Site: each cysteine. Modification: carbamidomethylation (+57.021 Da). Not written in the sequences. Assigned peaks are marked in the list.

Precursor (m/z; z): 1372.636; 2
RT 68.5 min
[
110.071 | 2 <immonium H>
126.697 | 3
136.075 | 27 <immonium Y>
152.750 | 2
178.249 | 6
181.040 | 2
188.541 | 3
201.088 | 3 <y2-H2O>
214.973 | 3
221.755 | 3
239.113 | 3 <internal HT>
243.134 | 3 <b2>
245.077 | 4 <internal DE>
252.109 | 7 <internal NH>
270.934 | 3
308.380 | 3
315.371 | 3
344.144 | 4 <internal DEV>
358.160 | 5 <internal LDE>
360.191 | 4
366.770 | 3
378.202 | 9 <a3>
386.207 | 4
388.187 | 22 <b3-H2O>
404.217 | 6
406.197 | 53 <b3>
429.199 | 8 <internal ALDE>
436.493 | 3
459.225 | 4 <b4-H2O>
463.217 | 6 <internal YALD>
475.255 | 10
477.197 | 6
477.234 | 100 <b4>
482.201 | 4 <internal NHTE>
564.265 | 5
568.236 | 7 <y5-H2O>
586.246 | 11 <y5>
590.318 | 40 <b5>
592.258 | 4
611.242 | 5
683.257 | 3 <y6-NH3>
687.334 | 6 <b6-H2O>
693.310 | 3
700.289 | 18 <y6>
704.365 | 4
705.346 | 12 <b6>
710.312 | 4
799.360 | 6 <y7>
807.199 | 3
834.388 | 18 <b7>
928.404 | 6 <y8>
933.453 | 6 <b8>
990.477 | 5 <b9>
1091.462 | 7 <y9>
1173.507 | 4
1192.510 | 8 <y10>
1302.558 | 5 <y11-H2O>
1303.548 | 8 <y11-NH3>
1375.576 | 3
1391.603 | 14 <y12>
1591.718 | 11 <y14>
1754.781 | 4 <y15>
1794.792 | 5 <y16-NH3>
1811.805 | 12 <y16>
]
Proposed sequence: [Formyl]-LTYALDEVGYSIAQTYEVNHTEEA
Confidence in the match: 0.90
Modifications: formylation on the N-terminus; Chemical formula: C121H178N28O45; Calculated mass: 2743.2501 Da; Bonds covered: 16 of 23; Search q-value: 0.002; Measured neutral mass: 2743.257 Da; Stretches of unproven order: L1-T2, S11-I12, A13-Q14, H20-A24

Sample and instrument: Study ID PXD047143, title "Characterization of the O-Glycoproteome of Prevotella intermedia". Sample: Prevotella intermedia ATCC 25611 = DSM 20706. Sample conditions: strain: ATCC 25611. Peptides were produced with trypsin as the protease. Acquisition instrument: Orbitrap Fusion Lumos.